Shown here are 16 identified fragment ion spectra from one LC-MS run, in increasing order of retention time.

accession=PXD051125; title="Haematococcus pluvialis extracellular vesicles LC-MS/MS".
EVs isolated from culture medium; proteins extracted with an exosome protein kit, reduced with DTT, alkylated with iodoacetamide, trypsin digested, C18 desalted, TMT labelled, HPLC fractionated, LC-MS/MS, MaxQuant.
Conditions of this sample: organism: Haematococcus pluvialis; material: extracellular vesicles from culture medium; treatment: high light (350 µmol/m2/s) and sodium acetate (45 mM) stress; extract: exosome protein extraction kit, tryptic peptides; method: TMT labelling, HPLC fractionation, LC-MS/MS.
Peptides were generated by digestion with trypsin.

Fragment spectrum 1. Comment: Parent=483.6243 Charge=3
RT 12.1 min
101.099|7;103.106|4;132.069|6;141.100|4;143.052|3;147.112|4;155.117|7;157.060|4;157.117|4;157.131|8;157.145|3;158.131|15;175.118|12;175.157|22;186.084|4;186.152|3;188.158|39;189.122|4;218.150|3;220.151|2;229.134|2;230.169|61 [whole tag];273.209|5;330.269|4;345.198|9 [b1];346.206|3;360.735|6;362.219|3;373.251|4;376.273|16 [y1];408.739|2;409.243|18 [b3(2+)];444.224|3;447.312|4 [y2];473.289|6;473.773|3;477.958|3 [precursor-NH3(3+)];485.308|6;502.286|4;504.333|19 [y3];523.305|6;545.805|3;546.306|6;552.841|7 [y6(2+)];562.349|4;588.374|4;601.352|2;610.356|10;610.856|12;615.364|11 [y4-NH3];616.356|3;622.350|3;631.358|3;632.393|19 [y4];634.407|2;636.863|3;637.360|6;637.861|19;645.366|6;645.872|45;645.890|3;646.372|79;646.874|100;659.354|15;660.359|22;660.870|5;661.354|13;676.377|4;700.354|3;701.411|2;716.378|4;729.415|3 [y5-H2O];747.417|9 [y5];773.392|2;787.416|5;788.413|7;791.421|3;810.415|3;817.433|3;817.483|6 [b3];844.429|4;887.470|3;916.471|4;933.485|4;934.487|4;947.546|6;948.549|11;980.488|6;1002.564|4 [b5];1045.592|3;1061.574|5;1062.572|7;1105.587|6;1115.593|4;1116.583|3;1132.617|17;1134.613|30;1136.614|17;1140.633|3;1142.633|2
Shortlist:
1. [+229.1629]-DK[+229.1629]DQGAK[+229.1629] (fairly high, 90%)
PTMs: a TMT 6/10/11-plex tag on the N-terminus, a TMT 6/10/11-plex tag on K2 and a TMT 6/10/11-plex tag on K7
Theoretical neutral mass: 1447.8603 Da
Order not shown by the fragments: none

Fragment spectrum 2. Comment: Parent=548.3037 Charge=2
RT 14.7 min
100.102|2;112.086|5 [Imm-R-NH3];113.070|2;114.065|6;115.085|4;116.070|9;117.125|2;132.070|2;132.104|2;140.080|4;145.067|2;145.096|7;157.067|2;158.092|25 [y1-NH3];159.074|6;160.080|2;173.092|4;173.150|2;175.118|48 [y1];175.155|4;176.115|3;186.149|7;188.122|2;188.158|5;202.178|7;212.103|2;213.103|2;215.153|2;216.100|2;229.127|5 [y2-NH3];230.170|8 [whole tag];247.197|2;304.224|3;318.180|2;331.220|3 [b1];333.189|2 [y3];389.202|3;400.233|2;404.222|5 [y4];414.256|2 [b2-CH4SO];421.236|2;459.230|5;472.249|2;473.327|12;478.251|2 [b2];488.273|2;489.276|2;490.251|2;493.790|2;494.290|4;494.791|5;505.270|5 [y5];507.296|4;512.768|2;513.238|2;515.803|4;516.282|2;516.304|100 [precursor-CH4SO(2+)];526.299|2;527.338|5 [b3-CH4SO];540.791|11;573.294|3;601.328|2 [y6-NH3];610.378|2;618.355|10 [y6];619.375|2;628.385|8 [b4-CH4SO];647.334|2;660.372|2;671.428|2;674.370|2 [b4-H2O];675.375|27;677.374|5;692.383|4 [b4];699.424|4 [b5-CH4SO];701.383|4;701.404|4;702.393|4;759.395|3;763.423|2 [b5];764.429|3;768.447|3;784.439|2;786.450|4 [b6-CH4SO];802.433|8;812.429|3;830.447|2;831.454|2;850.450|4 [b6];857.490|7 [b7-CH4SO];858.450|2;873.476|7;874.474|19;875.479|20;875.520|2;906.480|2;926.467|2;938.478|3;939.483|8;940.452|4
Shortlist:
1. [+229.1629]-TM[+15.9949]ITASAR (high, 99%)
PTMs: a TMT 6/10/11-plex tag on the N-terminus and oxidation on M2
Theoretical neutral mass: 1094.5957 Da
Order not shown by the fragments: none

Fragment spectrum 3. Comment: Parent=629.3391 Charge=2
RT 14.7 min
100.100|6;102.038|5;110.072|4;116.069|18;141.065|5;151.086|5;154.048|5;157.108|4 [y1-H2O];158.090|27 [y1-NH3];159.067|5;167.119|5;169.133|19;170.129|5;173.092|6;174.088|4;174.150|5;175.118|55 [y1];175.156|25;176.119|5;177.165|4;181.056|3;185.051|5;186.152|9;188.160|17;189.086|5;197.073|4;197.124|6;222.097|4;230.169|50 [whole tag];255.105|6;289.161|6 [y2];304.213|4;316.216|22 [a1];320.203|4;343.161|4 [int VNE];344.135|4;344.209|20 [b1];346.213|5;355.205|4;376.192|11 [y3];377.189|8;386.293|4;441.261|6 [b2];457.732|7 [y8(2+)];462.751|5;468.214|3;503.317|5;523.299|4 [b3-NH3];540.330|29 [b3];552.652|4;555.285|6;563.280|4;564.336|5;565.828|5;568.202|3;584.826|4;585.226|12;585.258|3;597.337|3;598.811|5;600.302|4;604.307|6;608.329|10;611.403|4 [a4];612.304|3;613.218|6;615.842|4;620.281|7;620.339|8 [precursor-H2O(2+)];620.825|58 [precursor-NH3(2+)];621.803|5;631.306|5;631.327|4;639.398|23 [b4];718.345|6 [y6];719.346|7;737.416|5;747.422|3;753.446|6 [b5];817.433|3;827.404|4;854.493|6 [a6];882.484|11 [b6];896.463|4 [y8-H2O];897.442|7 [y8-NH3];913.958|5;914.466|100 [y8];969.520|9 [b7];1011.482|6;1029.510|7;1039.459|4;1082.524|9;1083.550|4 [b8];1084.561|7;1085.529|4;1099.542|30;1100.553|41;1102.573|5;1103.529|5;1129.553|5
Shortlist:
1. [+229.1629]-NPVVNESNR (high, 99%)
PTMs: a TMT 6/10/11-plex tag on the N-terminus
Theoretical neutral mass: 1256.6676 Da
Order not shown by the fragments: none

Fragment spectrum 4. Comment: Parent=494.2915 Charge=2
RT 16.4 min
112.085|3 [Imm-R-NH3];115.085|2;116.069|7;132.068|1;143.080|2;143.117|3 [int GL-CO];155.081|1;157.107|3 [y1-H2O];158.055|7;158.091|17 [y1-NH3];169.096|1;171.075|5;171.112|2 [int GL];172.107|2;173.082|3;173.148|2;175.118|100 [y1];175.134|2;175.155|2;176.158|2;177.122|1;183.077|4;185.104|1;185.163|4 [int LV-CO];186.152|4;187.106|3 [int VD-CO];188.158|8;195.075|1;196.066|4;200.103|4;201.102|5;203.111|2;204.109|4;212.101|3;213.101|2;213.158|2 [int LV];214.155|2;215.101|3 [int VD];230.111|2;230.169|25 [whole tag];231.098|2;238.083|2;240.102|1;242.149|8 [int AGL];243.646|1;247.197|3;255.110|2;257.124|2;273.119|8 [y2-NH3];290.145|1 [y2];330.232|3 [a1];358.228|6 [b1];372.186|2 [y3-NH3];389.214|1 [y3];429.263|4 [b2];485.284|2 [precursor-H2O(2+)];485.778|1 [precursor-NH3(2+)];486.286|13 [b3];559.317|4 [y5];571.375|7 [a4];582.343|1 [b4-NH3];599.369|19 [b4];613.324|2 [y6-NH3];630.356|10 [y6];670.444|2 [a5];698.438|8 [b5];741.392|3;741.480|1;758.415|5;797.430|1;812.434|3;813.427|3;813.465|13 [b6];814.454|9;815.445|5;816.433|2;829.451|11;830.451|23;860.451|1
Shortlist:
1. [+229.1629]-QAGLVDR (high, 99%)
PTMs: a TMT 6/10/11-plex tag on the N-terminus
Theoretical neutral mass: 986.5712 Da
Order not shown by the fragments: none

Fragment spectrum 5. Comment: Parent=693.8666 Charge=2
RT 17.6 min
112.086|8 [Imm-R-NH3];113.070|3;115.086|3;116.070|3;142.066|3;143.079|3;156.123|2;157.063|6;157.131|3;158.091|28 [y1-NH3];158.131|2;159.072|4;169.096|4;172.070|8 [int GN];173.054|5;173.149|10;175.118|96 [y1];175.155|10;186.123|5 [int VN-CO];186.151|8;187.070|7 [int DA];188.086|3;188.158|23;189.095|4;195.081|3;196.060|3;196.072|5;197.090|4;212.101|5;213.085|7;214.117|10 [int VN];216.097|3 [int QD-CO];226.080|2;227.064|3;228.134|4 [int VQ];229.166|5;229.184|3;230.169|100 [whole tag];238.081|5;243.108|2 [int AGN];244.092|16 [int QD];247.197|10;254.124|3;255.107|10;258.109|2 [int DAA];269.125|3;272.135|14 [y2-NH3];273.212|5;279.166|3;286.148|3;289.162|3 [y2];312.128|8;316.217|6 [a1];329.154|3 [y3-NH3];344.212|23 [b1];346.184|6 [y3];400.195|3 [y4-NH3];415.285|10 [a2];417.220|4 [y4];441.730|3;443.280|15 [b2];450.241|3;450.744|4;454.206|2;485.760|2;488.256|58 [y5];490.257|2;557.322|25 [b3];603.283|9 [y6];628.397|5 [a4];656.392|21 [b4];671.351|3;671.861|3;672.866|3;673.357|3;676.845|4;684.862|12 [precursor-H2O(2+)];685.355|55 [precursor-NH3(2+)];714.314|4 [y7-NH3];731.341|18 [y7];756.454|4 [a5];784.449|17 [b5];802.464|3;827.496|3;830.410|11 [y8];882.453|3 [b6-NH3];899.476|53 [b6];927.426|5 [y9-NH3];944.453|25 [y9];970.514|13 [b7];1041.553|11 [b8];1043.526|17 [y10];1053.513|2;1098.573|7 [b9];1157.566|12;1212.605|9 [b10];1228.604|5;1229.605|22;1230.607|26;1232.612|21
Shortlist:
1. [+229.1629]-NVNVQDAAGNR (high, 99%)
PTMs: a TMT 6/10/11-plex tag on the N-terminus
Theoretical neutral mass: 1385.7214 Da
Order not shown by the fragments: none

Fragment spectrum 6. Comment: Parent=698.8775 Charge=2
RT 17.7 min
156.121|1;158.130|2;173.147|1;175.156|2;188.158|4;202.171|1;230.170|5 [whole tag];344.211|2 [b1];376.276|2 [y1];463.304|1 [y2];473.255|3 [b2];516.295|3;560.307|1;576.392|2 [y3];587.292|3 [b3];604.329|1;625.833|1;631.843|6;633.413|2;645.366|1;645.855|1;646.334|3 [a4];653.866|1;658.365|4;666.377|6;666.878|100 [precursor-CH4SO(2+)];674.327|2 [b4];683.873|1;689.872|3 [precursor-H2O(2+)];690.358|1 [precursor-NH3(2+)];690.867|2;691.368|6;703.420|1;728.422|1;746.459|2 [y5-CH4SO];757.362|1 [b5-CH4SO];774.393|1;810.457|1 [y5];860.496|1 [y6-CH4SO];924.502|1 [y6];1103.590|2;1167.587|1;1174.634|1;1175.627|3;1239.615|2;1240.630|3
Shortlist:
1. [+229.1629]-NENSM[+15.9949]LSK[+229.1629] (fairly high, 90%)
PTMs: a TMT 6/10/11-plex tag on the N-terminus, oxidation on M5 and a TMT 6/10/11-plex tag on K8
Theoretical neutral mass: 1395.7434 Da
Order not shown by the fragments: none

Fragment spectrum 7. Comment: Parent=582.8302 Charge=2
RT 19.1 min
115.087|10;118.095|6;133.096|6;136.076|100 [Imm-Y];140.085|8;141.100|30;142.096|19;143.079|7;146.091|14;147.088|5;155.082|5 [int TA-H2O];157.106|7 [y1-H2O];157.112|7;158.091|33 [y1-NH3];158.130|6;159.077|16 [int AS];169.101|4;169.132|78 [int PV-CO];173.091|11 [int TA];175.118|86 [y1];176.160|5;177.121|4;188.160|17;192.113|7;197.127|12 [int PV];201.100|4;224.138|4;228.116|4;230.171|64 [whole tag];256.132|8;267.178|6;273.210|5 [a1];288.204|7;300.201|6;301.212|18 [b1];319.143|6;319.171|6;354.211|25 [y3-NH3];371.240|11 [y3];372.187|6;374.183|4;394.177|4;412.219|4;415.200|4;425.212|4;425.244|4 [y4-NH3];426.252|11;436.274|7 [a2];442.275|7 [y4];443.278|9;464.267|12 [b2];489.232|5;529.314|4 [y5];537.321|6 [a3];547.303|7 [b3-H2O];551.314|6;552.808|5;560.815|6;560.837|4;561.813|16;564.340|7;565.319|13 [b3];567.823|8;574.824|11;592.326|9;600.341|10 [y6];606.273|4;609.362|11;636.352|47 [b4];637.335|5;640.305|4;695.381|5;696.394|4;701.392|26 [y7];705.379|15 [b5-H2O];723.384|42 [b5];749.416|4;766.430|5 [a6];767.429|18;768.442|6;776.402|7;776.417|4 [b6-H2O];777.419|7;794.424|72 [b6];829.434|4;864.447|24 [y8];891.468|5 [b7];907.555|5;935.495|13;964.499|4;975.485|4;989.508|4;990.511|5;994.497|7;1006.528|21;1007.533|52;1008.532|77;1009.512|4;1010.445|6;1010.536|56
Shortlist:
1. [+229.1629]-AYTASAPVR (high, 99%)
PTMs: a TMT 6/10/11-plex tag on the N-terminus
Theoretical neutral mass: 1163.6502 Da
Order not shown by the fragments: none

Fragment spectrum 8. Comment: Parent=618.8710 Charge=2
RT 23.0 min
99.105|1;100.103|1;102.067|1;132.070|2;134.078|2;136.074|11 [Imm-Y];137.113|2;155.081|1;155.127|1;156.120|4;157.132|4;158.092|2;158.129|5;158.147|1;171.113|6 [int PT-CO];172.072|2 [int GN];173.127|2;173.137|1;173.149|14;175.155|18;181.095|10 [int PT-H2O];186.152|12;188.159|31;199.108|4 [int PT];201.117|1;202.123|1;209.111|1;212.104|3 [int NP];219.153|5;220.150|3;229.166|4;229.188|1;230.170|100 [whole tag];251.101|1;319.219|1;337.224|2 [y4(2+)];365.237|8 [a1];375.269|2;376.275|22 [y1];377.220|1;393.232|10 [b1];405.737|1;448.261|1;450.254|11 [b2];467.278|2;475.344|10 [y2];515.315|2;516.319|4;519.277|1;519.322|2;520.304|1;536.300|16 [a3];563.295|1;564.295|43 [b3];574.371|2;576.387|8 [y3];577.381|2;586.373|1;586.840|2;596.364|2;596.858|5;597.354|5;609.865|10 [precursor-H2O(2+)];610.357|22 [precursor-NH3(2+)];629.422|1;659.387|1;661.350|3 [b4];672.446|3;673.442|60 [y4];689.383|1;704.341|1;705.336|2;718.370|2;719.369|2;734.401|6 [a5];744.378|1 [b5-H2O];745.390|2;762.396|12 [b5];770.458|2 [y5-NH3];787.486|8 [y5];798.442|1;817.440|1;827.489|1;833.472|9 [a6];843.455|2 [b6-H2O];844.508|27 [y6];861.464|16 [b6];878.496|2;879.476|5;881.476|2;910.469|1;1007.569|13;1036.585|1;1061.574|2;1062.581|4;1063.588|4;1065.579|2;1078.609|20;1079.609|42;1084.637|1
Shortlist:
1. [+229.1629]-YGNPTVK[+229.1629] (high, 99%)
PTMs: a TMT 6/10/11-plex tag on the N-terminus and a TMT 6/10/11-plex tag on K7
Theoretical neutral mass: 1235.7280 Da
Order not shown by the fragments: none

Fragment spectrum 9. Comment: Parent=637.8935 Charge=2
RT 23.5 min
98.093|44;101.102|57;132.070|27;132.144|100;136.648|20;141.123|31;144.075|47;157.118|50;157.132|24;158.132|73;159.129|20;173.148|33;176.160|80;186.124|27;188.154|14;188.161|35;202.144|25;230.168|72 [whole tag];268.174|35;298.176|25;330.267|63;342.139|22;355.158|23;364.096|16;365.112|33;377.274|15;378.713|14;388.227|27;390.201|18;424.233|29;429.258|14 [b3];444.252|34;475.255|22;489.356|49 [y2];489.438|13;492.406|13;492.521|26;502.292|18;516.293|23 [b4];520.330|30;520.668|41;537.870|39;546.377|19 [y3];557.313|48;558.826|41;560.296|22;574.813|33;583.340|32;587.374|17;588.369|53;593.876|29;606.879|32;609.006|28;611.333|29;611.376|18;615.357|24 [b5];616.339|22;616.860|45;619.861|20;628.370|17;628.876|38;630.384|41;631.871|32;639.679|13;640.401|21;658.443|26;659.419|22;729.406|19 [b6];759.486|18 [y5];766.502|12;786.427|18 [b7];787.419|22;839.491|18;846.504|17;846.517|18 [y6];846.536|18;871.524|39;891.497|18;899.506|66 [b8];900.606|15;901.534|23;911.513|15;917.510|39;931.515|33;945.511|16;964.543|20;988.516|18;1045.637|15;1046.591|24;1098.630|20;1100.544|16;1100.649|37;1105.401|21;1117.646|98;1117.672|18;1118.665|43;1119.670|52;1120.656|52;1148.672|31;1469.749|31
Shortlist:
1. [+229.1629]-AGASVNGIK[+229.1629] (fairly high, 90%)
PTMs: a TMT 6/10/11-plex tag on the N-terminus and a TMT 6/10/11-plex tag on K9
Theoretical neutral mass: 1273.7760 Da
Order not shown by the fragments: A1-A3

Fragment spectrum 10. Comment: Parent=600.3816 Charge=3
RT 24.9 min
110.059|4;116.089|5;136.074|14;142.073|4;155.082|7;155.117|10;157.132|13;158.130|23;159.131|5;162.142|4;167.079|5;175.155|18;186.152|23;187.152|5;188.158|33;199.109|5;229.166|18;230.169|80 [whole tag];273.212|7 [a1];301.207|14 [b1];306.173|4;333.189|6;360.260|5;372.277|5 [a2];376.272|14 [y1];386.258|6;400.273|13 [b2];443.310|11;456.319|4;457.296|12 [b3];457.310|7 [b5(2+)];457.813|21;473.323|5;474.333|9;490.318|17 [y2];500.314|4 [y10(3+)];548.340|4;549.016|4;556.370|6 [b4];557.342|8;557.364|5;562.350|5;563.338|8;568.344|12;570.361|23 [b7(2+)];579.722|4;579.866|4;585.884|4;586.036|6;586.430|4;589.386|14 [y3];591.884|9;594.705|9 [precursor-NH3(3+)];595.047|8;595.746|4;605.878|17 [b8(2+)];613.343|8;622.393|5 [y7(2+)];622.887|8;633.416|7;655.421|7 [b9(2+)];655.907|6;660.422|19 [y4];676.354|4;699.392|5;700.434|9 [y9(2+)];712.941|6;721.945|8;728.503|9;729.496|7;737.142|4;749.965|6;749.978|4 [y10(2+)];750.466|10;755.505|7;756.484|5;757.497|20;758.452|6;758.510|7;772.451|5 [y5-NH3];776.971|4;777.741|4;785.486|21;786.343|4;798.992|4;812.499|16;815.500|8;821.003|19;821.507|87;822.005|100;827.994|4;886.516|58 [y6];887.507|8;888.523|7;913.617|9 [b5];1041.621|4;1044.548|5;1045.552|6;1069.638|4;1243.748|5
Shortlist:
1. [+229.1629]-AVGVK[+229.1629]PEAVNK[+229.1629] (high, 99%)
PTMs: a TMT 6/10/11-plex tag on the N-terminus, a TMT 6/10/11-plex tag on K5 and a TMT 6/10/11-plex tag on K11
Theoretical neutral mass: 1798.1285 Da
Order not shown by the fragments: P6-E7

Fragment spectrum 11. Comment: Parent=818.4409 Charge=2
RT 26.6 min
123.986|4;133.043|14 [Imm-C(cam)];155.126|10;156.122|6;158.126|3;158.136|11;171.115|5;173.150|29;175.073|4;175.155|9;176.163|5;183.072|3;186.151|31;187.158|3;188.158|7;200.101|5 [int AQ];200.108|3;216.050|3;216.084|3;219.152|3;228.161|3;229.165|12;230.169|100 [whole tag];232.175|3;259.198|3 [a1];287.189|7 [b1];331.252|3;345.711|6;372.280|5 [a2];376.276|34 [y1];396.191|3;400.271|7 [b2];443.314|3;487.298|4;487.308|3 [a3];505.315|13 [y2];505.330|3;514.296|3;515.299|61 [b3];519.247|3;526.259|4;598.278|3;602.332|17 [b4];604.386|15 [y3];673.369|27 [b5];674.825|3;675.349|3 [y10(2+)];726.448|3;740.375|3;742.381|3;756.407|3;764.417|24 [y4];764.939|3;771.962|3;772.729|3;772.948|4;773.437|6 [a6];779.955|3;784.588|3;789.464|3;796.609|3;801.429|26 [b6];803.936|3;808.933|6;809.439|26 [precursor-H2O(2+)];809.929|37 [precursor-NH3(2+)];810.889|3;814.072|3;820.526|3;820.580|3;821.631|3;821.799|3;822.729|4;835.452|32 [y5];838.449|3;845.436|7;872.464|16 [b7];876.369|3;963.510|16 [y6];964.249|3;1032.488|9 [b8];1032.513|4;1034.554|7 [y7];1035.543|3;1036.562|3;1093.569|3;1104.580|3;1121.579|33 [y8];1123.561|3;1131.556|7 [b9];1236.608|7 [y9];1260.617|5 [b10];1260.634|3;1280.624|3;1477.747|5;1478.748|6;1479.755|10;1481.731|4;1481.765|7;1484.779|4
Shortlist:
1. [+229.1629]-GLDSAQAC[+57.0215]VEK[+229.1629] (high, 99%)
PTMs: a TMT 6/10/11-plex tag on the N-terminus, carbamidomethylation on C8 and a TMT 6/10/11-plex tag on K11
Theoretical neutral mass: 1634.8704 Da
Order not shown by the fragments: none

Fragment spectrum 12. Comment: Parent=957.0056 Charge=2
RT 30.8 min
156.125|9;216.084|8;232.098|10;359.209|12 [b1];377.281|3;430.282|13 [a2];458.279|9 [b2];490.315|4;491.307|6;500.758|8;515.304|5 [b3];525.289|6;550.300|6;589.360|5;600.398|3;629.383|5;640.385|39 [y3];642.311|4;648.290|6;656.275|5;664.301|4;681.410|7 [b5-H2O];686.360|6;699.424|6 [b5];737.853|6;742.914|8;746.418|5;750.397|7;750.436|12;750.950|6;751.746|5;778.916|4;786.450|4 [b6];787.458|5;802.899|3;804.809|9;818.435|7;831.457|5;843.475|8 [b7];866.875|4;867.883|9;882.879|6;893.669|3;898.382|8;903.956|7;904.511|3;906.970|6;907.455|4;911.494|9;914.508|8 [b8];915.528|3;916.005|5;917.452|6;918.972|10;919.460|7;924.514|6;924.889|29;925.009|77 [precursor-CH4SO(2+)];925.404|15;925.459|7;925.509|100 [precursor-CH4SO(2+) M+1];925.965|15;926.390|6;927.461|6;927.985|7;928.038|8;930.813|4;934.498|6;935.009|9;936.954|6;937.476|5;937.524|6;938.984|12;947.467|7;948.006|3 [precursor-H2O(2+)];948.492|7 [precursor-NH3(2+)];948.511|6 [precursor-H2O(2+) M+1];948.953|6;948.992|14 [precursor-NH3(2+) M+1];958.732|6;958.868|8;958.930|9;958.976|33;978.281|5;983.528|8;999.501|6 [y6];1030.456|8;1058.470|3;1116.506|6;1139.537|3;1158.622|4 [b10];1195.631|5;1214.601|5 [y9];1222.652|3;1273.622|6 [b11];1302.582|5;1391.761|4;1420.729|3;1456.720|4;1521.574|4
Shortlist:
1. [+229.1629]-EVGIASGAPM[+15.9949]DTYK[+229.1629] (high, 99%)
PTMs: a TMT 6/10/11-plex tag on the N-terminus, oxidation on M10 and a TMT 6/10/11-plex tag on K14
Theoretical neutral mass: 1912.0018 Da
Order not shown by the fragments: I4-A5, P9-M10, T12-K14

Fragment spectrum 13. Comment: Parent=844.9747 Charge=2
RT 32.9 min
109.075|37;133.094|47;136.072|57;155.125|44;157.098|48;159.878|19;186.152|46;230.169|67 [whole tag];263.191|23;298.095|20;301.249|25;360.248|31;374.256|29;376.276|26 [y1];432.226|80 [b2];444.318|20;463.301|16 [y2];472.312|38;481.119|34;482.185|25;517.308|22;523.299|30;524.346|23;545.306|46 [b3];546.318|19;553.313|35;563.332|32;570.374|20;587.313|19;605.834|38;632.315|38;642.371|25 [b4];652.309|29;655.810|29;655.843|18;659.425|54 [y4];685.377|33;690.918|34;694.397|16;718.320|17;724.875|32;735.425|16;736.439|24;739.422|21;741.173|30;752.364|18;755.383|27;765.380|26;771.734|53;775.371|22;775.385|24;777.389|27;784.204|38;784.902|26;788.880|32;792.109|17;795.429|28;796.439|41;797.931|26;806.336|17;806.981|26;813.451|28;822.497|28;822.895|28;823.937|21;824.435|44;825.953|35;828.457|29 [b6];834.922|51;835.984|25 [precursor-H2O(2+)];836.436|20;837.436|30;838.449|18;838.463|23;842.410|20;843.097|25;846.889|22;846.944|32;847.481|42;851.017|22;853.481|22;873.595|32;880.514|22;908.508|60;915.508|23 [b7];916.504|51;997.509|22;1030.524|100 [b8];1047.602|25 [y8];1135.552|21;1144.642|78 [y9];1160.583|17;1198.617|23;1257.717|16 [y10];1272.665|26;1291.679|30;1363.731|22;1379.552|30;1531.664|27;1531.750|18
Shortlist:
1. [+229.1629]-SDIPSVSDPVSK[+229.1629] (high, 99%)
PTMs: a TMT 6/10/11-plex tag on the N-terminus and a TMT 6/10/11-plex tag on K12
Theoretical neutral mass: 1687.9398 Da
Order not shown by the fragments: S1-D2, S5-V6, P9-V10

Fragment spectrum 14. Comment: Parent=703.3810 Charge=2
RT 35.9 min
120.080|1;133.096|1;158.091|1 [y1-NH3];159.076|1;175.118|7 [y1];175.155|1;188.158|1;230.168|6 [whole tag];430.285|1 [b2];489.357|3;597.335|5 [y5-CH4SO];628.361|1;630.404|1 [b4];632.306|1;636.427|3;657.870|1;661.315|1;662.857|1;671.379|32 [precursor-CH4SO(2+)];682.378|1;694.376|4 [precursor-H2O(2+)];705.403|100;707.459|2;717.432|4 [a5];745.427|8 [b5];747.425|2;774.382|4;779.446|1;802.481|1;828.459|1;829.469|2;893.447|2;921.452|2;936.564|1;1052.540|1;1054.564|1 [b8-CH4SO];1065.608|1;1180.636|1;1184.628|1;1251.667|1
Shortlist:
1. [+229.1629]-SLLSDM[+15.9949]PELR (fairly high, 90%)
PTMs: a TMT 6/10/11-plex tag on the N-terminus and oxidation on M6
Theoretical neutral mass: 1404.7486 Da
Order not shown by the fragments: S1-L2, L3-S4, M6-L9

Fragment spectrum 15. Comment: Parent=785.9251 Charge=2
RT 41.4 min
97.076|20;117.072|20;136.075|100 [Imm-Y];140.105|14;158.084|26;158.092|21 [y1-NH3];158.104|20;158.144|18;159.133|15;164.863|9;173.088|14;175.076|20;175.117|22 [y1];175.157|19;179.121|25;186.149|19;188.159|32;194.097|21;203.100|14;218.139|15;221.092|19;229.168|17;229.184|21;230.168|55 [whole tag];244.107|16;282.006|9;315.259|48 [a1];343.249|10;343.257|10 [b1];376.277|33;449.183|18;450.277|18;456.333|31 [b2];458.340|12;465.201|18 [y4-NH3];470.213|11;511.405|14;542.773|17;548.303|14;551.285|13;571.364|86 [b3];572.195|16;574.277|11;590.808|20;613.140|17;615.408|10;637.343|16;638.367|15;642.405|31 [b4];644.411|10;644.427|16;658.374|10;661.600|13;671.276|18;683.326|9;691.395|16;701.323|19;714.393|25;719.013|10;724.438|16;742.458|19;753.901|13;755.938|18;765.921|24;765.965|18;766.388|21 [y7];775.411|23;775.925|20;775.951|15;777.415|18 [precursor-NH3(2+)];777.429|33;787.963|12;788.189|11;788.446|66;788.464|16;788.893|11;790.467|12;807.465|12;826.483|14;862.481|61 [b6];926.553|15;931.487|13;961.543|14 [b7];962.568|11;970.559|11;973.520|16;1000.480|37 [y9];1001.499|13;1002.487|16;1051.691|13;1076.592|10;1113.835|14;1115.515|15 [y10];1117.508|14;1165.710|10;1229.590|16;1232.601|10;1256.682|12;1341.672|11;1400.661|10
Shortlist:
1. [+229.1629]-LLDAYGVQYGSR (high, 99%)
PTMs: a TMT 6/10/11-plex tag on the N-terminus
Theoretical neutral mass: 1569.8354 Da
Order not shown by the fragments: Q8-S11

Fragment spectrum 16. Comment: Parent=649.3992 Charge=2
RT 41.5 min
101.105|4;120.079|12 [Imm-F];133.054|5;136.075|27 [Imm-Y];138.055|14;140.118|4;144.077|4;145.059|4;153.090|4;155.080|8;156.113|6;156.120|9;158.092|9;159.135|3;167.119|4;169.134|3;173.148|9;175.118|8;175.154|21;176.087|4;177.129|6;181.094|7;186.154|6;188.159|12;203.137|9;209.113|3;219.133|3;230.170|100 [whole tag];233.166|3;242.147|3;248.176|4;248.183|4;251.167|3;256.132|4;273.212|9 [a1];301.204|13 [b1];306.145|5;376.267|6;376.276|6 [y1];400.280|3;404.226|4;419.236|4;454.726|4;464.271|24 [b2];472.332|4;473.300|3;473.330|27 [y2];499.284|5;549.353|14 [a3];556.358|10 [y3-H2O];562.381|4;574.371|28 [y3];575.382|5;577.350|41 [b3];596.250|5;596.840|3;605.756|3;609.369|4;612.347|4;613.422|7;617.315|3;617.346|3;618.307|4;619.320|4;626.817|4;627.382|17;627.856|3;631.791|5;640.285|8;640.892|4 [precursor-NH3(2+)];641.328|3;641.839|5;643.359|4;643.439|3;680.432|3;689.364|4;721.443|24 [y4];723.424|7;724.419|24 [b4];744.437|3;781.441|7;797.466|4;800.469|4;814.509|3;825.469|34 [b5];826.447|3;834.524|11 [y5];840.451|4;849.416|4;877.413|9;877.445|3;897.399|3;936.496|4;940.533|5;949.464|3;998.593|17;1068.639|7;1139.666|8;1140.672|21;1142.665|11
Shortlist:
1. [+229.1629]-AYLFTPK[+229.1629] (high, 99%)
PTMs: a TMT 6/10/11-plex tag on the N-terminus and a TMT 6/10/11-plex tag on K7
Theoretical neutral mass: 1296.7848 Da
Order not shown by the fragments: none